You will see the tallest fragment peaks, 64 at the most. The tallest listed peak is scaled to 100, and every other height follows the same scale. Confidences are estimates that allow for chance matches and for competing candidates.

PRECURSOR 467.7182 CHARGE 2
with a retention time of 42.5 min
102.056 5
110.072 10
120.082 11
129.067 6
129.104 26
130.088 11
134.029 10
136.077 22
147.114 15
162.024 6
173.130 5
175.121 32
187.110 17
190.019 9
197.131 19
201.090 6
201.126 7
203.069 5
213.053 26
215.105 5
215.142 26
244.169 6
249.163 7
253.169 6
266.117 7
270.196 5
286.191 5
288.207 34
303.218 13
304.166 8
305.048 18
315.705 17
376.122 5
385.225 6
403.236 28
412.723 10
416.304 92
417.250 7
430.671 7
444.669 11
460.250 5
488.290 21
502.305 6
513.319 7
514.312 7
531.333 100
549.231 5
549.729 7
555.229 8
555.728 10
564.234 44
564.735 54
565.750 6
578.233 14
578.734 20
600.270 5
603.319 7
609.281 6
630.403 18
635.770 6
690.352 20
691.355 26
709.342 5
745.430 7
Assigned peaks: 147.11 (y1 +K), 303.22 (y2 +R), 416.30 (y3 +I), 531.33 (y4 +D), 630.40 (y5 +V), 315.71 (y5 2+), 745.43 (y6 +D), 190.02 (b1 +[Formyl]-C[Carboxymethyl]), 305.05 (b2 +D), 129.10 (y1-H2O), 130.09 (y1-NH3), 286.19 (y2-NH3), 513.32 (y4-H2O), 162.02 (a1), 376.12 (a3), 385.23 (internal DIR)
Possible identities:
1) [Formyl]-C[Carboxymethyl]DVDIRK (0.90)
Modified residues: formylation on the N-terminus and carboxymethylation on C1
Monoisotopic mass: 933.4226 Da
Error: -0.8 ppm
Explained intensity: 36%
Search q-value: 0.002

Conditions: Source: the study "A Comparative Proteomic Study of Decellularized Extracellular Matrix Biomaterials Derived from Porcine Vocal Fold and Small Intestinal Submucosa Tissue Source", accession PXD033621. Origin (species): Sus scrofa. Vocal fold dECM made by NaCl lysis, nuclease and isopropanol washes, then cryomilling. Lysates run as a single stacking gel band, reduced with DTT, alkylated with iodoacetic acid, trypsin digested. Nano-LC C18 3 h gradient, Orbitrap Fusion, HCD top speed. Sample details: material: small intestinal submucosa; treatment: decellularized (commercial). Proteins were cut into peptides with trypsin. MS used: Orbitrap Fusion.